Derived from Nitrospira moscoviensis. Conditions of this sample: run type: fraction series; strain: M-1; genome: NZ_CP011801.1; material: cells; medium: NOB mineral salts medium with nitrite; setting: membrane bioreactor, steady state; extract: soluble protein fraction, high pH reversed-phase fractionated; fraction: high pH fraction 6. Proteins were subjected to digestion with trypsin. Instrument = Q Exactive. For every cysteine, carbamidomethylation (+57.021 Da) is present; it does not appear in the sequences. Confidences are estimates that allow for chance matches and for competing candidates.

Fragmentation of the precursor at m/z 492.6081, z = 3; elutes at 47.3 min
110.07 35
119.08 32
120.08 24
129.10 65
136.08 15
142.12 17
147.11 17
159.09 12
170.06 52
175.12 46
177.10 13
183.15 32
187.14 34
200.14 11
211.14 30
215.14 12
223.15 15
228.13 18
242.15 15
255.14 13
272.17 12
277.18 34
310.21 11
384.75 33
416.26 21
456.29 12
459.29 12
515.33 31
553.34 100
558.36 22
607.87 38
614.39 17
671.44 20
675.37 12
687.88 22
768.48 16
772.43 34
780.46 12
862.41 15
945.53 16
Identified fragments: 136.08 Imm-Y, 175.12 y1, 416.26 y3, 515.33 y4, 607.87 y10(2+), 614.39 y5, 687.88 y11(2+), 862.41 b7
Best match: TCIRPYAVVQLR (0.99)
Formula: C65H110N20O17S
Error: -3.6 ppm
Matched intensity: 20%
Bond coverage: 6 of 11
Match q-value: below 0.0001
Taxon: Nitrospira moscoviensis
Measured neutral mass: 1474.802 Da